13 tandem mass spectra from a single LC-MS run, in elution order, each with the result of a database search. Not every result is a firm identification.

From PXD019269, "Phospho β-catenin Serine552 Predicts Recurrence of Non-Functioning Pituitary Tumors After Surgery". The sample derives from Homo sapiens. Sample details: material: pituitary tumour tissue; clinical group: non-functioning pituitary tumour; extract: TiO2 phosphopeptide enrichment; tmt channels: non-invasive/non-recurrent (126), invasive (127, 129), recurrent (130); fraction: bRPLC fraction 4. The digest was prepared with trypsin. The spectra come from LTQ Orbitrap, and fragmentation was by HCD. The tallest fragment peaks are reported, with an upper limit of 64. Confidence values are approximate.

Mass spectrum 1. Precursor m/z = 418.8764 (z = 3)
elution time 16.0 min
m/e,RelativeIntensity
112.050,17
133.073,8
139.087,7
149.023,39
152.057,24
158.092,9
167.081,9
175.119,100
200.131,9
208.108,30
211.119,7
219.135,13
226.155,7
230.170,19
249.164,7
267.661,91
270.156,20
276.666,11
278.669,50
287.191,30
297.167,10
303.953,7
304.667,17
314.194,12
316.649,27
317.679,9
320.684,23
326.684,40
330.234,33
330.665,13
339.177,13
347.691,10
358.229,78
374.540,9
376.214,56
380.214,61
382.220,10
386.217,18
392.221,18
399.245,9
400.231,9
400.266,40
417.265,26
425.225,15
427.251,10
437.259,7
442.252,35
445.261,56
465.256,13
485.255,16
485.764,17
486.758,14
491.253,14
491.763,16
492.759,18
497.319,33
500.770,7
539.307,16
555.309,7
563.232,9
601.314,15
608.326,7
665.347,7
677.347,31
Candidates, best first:
1. (+229.16)-GASSS(+79.97)PQRR (fair, 80%)
2. (+229.16)-GASS(+79.97)SPQRR (speculative, 15%)
Marked peaks (top candidate): 158.092 [y1-NH3] | 175.119 [y1] | 230.170 [intact tag] | 270.156 [y4-NH3++] | 278.669 [y4++] | 287.191 [b1] | 314.194 [y2-NH3] | 330.234 [a2] | 358.229 [b2] | 382.220 [internal-PQR] | 386.217 [prec-H3PO4+++] | 417.265 [a3] | 427.251 [b3-H2O] | 442.252 [y3-NH3] | 445.261 [b3] | 491.763 [b8-H3PO4++] | 539.307 [y4-NH3] | 601.314 [b5-H3PO4]

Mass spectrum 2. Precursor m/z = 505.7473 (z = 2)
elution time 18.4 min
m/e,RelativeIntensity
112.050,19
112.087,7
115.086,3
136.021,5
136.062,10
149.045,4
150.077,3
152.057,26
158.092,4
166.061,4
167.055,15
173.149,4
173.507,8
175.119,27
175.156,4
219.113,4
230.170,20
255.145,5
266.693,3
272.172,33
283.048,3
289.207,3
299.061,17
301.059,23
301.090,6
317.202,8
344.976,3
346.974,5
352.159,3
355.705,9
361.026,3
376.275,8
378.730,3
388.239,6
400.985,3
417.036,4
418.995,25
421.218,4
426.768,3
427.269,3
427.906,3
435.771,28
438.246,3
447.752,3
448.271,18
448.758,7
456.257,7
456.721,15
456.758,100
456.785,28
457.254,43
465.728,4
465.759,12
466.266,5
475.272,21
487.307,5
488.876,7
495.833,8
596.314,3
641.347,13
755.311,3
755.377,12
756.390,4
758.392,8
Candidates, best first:
1. (+229.16)-SAS(+79.97)PSPR (fair, 75%)
2. (+229.16)-SASPS(+79.97)PR (speculative, 20%)
Marked peaks (top candidate): 112.087 [immonium R-NH3] | 158.092 [y1-NH3] | 175.119 [y1] | 230.170 [intact tag] | 255.145 [y2-NH3] | 272.172 [y2] | 289.207 [a1] | 317.202 [b1] | 388.239 [b2] | 438.246 [y4-H2O] | 456.257 [y4] | 456.758 [prec-H3PO4++] | 457.254 [prec-H3PO4++ isotope] | 596.314 [y6-H3PO4] | 641.347 [b5-H3PO4]

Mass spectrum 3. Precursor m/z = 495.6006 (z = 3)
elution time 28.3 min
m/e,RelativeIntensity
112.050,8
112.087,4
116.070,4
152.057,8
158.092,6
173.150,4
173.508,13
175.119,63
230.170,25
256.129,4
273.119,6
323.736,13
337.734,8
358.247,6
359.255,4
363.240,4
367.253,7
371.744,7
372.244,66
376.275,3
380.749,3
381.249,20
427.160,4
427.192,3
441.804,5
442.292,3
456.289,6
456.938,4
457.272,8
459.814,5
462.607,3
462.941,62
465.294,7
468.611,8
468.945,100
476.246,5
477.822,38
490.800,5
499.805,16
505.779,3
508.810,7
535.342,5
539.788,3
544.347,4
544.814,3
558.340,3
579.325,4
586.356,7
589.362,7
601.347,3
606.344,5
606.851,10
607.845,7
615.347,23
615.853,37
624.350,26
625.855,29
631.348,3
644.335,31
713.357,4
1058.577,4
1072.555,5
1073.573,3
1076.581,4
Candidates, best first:
1. (+229.16)-SK(+229.16)S(+79.97)PASVDR (good, 95%)
2. (+229.16)-S(+79.97)K(+229.16)SPASVDR (speculative, 5%)
Marked peaks (top candidate): 112.087 [immonium R-NH3] | 158.092 [y1-NH3] | 175.119 [y1] | 230.170 [intact tag] | 256.129 [internal-PAS] | 273.119 [y2-NH3] | 337.734 [b2++] | 372.244 [b3-H3PO4++] | 456.289 [b5-H3PO4++] | 462.941 [prec-H3PO4+++] | 476.246 [y4] | 499.805 [b6-H3PO4++] | 539.788 [b6-H2O++] | 606.851 [b8-H3PO4++] | 644.335 [y6] | 713.357 [y7-H3PO4]

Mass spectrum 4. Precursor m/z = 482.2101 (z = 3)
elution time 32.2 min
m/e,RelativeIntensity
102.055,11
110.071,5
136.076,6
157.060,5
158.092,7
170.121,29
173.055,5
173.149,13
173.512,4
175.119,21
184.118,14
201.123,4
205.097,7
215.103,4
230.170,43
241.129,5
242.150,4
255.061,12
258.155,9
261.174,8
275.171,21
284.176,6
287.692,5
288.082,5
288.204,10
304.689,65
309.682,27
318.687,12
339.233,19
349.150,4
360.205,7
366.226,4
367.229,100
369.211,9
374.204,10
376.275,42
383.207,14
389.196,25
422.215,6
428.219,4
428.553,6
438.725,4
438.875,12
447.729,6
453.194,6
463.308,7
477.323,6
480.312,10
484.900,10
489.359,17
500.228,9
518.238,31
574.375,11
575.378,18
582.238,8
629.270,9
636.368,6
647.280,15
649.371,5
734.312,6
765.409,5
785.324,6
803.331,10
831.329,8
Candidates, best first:
1. (+229.16)-HLS(+79.97)SEEMM(+15.99)R (tentative, 50%)
2. (+229.16)-HLSS(+79.97)EEMM(+15.99)R (speculative, 30%)
3. (+229.16)-HLSS(+79.97)EEM(+15.99)MR (speculative, 20%)
Marked peaks (top candidate): 102.055 [immonium E] | 110.071 [immonium H] | 158.092 [y1-NH3] | 175.119 [y1] | 184.118 [b1++] | 230.170 [intact tag] | 258.155 [y2-CH4SO] | 275.171 [b3-H3PO4++] | 318.687 [b4-H3PO4++] | 339.233 [a1] | 367.229 [b1] | 383.207 [b5-H3PO4++] | 389.196 [y3-CH4SO] | 447.729 [b6-H3PO4++] | 453.194 [y3] | 480.312 [b2] | 518.238 [y4-CH4SO] | 582.238 [y4] | 636.368 [b4-H3PO4] | 647.280 [y5-CH4SO] | 734.312 [y6-CH4SO] | 765.409 [b5-H3PO4]

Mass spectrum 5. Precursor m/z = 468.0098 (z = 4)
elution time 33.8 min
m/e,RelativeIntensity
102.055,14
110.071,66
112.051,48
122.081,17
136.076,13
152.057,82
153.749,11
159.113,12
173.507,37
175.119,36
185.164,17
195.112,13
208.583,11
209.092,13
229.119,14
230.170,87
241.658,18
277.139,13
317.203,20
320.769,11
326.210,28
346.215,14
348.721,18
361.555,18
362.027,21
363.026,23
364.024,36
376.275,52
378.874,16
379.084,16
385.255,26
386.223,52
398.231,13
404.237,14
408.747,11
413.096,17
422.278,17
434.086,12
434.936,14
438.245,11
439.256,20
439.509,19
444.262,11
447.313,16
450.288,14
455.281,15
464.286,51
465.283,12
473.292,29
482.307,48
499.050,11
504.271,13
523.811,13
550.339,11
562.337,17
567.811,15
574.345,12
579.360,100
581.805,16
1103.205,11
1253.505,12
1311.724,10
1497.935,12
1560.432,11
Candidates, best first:
1. (+229.16)-SSPS(+79.97)K(+229.16)HQPPPIR (fair, 65%)
2. (+229.16)-SS(+79.97)PSK(+229.16)HQPPPIR (speculative, 30%)
Marked peaks (top candidate): 110.071 [immonium H] | 175.119 [y1] | 230.170 [intact tag] | 241.658 [y4++] | 317.203 [b1] | 385.255 [y3] | 386.223 [b2-H2O] | 404.237 [b2] | 464.286 [b5-H3PO4++] | 465.283 [y4-NH3] | 473.292 [a3] | 482.307 [y4] | 504.271 [b5-H2O++] | 562.337 [y5-NH3] | 579.360 [y5] | 581.805 [b6++]

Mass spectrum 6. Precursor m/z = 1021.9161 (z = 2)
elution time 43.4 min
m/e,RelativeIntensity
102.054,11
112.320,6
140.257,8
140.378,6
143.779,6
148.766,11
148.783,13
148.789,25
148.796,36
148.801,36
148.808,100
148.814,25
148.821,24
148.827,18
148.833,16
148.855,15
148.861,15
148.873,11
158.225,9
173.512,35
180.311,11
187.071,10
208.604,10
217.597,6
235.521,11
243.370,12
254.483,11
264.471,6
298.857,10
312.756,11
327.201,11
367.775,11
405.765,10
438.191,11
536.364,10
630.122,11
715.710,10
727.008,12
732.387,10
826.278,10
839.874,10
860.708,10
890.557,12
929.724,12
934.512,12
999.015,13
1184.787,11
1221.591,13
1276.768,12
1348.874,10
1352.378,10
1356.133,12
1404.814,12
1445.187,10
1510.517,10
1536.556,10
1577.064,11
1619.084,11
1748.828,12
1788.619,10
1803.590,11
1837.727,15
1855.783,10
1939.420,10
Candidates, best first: no reliable match

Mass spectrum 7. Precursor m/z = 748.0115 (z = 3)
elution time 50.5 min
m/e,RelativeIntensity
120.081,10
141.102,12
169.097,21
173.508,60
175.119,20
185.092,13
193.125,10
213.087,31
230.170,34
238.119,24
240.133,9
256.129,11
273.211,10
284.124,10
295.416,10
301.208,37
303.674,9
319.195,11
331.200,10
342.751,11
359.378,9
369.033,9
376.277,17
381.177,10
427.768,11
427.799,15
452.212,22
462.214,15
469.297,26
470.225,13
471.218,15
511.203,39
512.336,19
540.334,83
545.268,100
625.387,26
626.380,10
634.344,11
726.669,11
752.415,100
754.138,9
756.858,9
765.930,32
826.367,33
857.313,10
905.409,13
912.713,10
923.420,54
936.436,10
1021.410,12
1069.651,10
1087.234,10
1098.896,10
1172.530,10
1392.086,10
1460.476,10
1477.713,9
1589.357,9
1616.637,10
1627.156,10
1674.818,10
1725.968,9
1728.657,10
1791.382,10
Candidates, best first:
1. (+229.16)-APAAPDPASVDPPS(+79.97)DPSADR (good, 90%)
Marked peaks: 141.102 [internal-PA-CO] | 169.097 [internal-PA] | 175.119 [y1] | 185.092 [internal-PS] | 213.087 [internal-PD] | 230.170 [intact tag] | 238.119 [internal-PAS-H2O] | 240.133 [internal-PAA] | 256.129 [internal-PAS] | 273.211 [a1] | 284.124 [internal-APD] | 301.208 [b1] | 381.177 [internal-APDP] | 452.212 [internal-PAAPD] | 462.214 [y9-H3PO4++] | 469.297 [b3] | 470.225 [internal-PASVD] | 511.203 [y9++] | 512.336 [a4] | 540.334 [b4] | 545.268 [y5] | 752.415 [b6] | 826.367 [y8-H3PO4] | 923.420 [y9-H3PO4]

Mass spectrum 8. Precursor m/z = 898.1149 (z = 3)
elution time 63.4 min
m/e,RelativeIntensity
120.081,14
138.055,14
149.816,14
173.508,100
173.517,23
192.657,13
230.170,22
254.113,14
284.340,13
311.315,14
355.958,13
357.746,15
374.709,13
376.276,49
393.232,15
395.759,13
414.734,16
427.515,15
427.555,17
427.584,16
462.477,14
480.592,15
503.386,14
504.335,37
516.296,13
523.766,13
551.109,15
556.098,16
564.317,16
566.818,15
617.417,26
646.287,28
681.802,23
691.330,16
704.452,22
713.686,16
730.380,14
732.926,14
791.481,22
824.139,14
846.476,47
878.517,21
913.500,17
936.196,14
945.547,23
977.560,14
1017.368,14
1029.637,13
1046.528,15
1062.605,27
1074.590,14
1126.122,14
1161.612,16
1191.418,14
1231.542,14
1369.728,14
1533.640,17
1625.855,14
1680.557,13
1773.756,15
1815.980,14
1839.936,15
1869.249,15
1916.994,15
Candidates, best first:
1. (+229.16)-VSITSEVESTSNS(+79.97)PSSSSLQK(+229.16) (fair, 75%)
2. (+229.16)-VSITSEVESTS(+79.97)NSPSSSSLQK(+229.16) (speculative, 15%)
3. (+229.16)-VSITSEVEST(+79.97)SNSPSSSSLQK(+229.16) (speculative, 5%)
Marked peaks (top candidate): 230.170 [intact tag] | 376.276 [y1] | 504.335 [y2] | 617.417 [y3] | 704.452 [y4] | 791.481 [y5] | 846.476 [b6] | 878.517 [y6] | 945.547 [b7] | 1062.605 [y8] | 1074.590 [b8] | 1161.612 [b9]

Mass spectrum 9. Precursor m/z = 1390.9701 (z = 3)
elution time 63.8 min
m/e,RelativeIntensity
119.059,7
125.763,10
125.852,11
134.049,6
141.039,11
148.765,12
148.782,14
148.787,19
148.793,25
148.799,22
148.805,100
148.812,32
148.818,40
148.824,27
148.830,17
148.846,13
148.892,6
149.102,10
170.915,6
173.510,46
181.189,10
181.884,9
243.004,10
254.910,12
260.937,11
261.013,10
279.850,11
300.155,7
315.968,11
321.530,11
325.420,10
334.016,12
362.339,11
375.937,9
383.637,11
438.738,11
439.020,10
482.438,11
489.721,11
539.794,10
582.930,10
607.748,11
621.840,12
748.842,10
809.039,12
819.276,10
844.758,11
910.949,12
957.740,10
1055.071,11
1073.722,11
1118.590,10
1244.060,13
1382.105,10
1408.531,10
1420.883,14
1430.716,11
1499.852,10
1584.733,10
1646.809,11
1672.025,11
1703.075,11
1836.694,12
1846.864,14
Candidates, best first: no peptide assigned

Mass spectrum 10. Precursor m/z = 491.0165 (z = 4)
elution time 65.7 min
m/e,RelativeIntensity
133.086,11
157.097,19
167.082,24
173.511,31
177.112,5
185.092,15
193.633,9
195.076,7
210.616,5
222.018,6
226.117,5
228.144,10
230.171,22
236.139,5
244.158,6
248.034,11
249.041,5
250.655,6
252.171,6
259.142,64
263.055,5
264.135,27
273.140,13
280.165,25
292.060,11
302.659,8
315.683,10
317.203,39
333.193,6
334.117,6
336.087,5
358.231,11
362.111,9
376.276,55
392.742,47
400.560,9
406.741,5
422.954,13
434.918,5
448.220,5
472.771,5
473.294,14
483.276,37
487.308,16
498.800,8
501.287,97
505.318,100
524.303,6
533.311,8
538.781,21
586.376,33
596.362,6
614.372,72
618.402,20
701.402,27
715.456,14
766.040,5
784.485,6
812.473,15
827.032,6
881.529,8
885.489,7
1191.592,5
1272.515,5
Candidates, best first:
1. (+229.16)-SPSLSPSPPS(+79.97)PLEK(+229.16) (good, 95%)
Marked peaks: 157.097 [internal-PS-CO] | 167.082 [internal-PS-H2O] | 185.092 [internal-PS] | 230.171 [intact tag] | 244.158 [y2-H2O++] | 317.203 [b1] | 358.231 [y4++] | 362.111 [internal-PPS(+79.97)] | 376.276 [y1] | 392.742 [y5-H3PO4++] | 473.294 [a3] | 483.276 [b3-H2O] | 487.308 [y2-H2O] | 501.287 [b3] | 505.318 [y2] | 533.311 [y8-H3PO4++] | 538.781 [y7++] | 586.376 [a4] | 596.362 [b4-H2O] | 614.372 [b4] | 618.402 [y3] | 701.402 [b5] | 715.456 [y4] | 881.529 [y6-H3PO4] | 885.489 [b7]

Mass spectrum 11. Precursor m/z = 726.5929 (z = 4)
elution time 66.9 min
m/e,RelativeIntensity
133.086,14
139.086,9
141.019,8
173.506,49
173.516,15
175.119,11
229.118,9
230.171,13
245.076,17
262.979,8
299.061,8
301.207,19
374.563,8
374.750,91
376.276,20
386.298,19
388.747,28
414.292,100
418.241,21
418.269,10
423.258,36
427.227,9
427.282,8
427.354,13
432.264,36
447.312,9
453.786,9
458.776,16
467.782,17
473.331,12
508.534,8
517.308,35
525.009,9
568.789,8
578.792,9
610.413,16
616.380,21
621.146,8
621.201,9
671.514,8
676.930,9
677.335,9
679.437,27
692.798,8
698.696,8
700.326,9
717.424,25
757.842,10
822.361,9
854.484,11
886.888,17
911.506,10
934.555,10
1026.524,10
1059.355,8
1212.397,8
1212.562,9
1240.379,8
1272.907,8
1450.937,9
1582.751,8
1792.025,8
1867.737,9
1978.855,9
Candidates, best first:
1. (+229.16)-AIPVS(+79.97)PSAVEEDEDEDGHTVVATAR (good, 95%)
Marked peaks: 175.119 [y1] | 230.171 [intact tag] | 301.207 [b1] | 386.298 [a2] | 414.292 [b2] | 418.241 [y4] | 517.308 [y5] | 610.413 [b4] | 616.380 [y6] | 679.437 [b5-H3PO4] | 700.326 [y13++] | 717.424 [y7] | 757.842 [y14++] | 822.361 [y15++] | 854.484 [y8] | 886.888 [y16++] | 911.506 [y9] | 934.555 [b8-H3PO4] | 1026.524 [y10]

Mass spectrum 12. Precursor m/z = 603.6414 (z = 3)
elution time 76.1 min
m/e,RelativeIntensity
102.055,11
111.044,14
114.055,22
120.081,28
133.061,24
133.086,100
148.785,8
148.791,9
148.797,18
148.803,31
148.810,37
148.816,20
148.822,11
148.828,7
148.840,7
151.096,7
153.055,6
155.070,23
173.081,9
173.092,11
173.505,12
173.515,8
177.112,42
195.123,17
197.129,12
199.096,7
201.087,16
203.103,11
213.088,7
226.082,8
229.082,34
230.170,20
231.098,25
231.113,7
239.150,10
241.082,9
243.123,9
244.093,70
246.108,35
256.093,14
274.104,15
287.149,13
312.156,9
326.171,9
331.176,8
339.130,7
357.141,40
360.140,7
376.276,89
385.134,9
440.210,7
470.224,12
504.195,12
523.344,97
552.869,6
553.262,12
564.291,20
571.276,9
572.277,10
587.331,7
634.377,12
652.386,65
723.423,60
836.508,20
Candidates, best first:
1. (+42.01)-ADQLTEEQVTEFK(+229.16) (firm, 99%)
Marked peaks: 102.055 [immonium E] | 114.055 [b1] | 120.081 [immonium F] | 201.087 [a2] | 229.082 [b2] | 230.170 [intact tag] | 339.130 [b3-H2O] | 357.141 [b3] | 360.140 [internal-TEE] | 376.276 [y1] | 470.224 [b4] | 523.344 [y2] | 553.262 [b5-H2O] | 571.276 [b5] | 634.377 [y3-H2O] | 652.386 [y3]

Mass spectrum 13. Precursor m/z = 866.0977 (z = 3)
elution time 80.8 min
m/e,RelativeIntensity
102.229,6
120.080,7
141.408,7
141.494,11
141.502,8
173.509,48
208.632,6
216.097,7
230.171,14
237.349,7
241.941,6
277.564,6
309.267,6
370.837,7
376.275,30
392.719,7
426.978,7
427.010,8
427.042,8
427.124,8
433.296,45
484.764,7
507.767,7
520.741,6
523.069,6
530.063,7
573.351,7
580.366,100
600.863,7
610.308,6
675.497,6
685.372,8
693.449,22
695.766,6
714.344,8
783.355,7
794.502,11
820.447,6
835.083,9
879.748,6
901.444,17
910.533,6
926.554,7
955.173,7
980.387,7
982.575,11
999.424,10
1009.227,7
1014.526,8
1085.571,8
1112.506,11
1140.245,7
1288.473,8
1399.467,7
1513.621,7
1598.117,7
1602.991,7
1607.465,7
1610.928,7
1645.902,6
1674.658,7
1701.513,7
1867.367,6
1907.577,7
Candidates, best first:
1. (+229.16)-GTLS(+79.97)DSEIETNSATSTIFGK(+229.16) (tentative, 60%)
2. (+229.16)-GT(+79.97)LSDSEIETNSATSTIFGK(+229.16) (speculative, 20%)
3. (+229.16)-GTLSDS(+79.97)EIETNSATSTIFGK(+229.16) (speculative, 10%)
Marked peaks (top candidate): 120.080 [immonium F] | 216.097 [internal-TN] | 230.171 [intact tag] | 376.275 [y1] | 433.296 [y2] | 580.366 [y3] | 685.372 [b5-H3PO4] | 693.449 [y4] | 794.502 [y5] | 901.444 [b7-H3PO4] | 982.575 [y7] | 999.424 [b7] | 1014.526 [b8-H3PO4] | 1112.506 [b8]